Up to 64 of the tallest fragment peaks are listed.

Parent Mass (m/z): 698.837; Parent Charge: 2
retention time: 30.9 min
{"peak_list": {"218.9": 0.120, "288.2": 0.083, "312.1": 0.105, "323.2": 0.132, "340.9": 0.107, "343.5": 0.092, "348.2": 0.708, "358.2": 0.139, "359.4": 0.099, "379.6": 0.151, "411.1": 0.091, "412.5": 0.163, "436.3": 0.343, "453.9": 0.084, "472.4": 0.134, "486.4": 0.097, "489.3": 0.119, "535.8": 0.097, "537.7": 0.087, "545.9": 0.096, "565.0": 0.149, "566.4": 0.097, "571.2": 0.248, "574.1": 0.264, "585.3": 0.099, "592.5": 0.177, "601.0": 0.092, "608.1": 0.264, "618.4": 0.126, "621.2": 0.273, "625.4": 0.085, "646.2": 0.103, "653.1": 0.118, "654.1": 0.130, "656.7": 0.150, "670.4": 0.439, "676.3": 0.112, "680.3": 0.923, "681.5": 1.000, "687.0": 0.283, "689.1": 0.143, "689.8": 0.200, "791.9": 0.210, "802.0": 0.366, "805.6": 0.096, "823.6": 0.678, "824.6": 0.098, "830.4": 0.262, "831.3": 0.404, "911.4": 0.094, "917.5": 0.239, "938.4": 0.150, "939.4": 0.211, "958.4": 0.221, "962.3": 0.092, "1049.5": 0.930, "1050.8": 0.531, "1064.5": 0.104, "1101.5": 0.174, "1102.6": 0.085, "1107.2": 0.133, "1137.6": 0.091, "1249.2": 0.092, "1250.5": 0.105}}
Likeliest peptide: M[+15.9949]AEPEPPE[+14.0157]PELK (0.85) or something unlisted (0.15)
PTMs: oxidation on M1 and methylation on E8
Calculated mass: 1395.6592 Da
Explained intensity: 25%
Cleavages seen: 6 of 11
Species: Verticillium longisporum
Residues whose order the peaks leave open: A2-E3, P4-E5, P6-E8, P9-E10
What each peak is: b3+ at 348.2, y7++ at 412.5, y4+ at 486.4, b5+ at 574.1, y11++ at 625.4, precursor-H2O++ at 689.8, y7+ at 823.6, y7+ isotope at 824.6, b8+ at 911.4, y9+ at 1049.5, b10+ at 1137.6, b11+ at 1250.5

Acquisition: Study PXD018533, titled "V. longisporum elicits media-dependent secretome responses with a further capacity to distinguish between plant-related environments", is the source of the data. The sample comes from Verticillium longisporum. Recorded for this sample: strain: Vl43; material: culture supernatant (exoproteome); medium: simulated xylem medium; time: 4 days in test medium after 4 days pre-culture. The protease here was trypsin. The spectra come from LTQ Orbitrap Velos, and fragmentation was by CID. Expect fragment mass errors of up to 0.5 m/z.